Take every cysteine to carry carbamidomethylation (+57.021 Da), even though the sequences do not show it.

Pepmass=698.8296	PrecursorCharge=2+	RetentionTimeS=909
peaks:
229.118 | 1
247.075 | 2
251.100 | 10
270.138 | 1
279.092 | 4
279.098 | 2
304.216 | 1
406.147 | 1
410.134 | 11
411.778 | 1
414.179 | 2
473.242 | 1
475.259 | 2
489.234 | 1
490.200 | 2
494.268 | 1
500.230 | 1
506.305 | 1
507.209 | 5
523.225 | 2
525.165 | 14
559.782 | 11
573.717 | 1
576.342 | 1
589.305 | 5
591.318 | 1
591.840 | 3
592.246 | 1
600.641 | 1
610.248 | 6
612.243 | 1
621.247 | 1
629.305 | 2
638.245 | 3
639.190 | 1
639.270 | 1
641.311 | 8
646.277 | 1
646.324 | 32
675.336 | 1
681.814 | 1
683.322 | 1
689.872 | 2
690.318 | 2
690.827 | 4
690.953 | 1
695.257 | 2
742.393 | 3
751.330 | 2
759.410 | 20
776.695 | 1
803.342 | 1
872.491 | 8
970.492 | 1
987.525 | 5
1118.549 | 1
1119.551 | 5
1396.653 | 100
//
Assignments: y4 = 475.259 | y5 = 589.305 | y6 = 646.324 | y7 = 759.410 | y8 = 872.491 | y9 = 987.525 | y9^2+ = 494.268 | y10 = 1118.549 | y10^2+ = 559.782 | y11^2+ = 641.311 | b2 = 279.098 | b3 = 410.134 | b4 = 525.165 | b5 = 638.245 | b6 = 751.330 | y6-17 = 629.305 | y7-17 = 742.393 | y9-17 = 970.492 | a2 = 251.100 | a5 = 610.248 | prec-17^2+ = 690.318 | prec = 1396.653 | int DI = 229.118 | int MD = 247.075 | int MDII = 473.242
Top hit: DYMDIIGNGDRK (confidence 99%)
Modifications: none; Formula: C58H93N17O21S; Calculated monoisotopic mass: 1395.6453 Da; Share of listed intensity explained: 82%; From protein: Vacuolar basic amino acid transporter VSB1 (VSB1, P53273); Organism: Saccharomyces cerevisiae

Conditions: Species of origin: Saccharomyces cerevisiae. Sample details: strain: BY4741; material: isolated vacuoles; genotype: wild type; time: stationary phase. For digestion, trypsin was used.